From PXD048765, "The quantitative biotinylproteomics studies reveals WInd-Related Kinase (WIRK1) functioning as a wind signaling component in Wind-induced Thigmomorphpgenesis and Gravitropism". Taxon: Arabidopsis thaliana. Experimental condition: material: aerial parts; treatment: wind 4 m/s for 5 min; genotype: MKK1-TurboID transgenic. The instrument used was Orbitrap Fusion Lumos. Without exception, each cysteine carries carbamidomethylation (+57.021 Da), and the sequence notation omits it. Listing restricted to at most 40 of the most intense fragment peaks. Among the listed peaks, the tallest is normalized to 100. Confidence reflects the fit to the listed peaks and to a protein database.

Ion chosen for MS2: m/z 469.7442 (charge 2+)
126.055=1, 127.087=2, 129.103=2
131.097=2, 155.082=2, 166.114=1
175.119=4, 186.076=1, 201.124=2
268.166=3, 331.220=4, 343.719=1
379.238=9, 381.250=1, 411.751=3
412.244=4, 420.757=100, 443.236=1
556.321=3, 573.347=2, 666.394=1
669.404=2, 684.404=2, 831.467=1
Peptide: T(ph)AILERR
How sure: 99%
Formula: C36H68N13O14P; Stretches of unproven order: L4-E5
Fragment annotation: 175.12 is y1+, 331.22 is y2+, 573.35 is y4+, 343.72 is y5++, 379.24 is y6++, 443.24 is y3-NH3+, 556.32 is y4-NH3+, 669.40 is y5-NH3+, 155.08 is b2-H3PO4+, 268.17 is b3-H3PO4+, 381.25 is b4-H3PO4+, 666.39 is b6-H3PO4+, 420.76 is prec-H3PO4++